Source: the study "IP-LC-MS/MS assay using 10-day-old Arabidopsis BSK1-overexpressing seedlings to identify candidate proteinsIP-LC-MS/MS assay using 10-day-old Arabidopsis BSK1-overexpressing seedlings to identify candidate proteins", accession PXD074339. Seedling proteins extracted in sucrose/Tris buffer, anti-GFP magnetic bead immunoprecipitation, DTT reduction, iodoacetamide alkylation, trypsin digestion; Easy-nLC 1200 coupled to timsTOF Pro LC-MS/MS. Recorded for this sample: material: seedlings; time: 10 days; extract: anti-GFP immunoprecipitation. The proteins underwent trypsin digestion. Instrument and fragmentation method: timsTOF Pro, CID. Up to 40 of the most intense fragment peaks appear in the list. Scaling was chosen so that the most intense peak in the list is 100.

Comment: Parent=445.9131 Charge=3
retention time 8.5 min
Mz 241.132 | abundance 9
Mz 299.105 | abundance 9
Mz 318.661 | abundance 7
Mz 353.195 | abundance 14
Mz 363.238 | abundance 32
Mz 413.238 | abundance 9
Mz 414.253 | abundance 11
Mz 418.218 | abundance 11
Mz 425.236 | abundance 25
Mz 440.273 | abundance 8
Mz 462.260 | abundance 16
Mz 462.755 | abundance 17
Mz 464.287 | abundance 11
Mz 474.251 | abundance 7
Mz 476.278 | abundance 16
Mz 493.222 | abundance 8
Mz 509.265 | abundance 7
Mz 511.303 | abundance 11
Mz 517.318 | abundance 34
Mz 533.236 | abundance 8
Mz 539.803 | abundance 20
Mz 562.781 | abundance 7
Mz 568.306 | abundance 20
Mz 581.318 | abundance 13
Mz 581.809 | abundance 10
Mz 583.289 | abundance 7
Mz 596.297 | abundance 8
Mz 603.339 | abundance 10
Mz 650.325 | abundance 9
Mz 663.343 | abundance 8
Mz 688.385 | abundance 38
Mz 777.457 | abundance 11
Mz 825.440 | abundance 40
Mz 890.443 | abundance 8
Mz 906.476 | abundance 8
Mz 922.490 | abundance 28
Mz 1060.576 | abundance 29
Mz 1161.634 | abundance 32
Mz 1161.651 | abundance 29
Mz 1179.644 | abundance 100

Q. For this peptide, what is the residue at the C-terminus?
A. It is arginine (R).

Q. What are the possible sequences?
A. (+57.02)-VTRPHGNSGVVR (strong, 85%) / something unlisted (very weak, 15%)

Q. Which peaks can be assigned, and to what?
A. 353.20 (b6++), 414.25 (b3), 493.22 (PHGNS internal), 511.30 (b4), 517.32 (y5), 539.80 (y10++), 581.32 (b11++), 581.81 (y11-NH3++), 688.39 (y7), 825.44 (y8), 906.48 (b8), 922.49 (y9), 1060.58 (y10-H2O), 1161.63 (b11), 1179.64 (y11)

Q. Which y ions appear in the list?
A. y5, y7, y8, y9, y10 and y11.

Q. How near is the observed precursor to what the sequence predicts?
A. The theoretical m/z is 445.9129, which gives an error of +0.6 ppm.

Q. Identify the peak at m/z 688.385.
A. At m/z 688.385: y7, corresponding to the last 7 residues (GNSGVVR), charge 1+.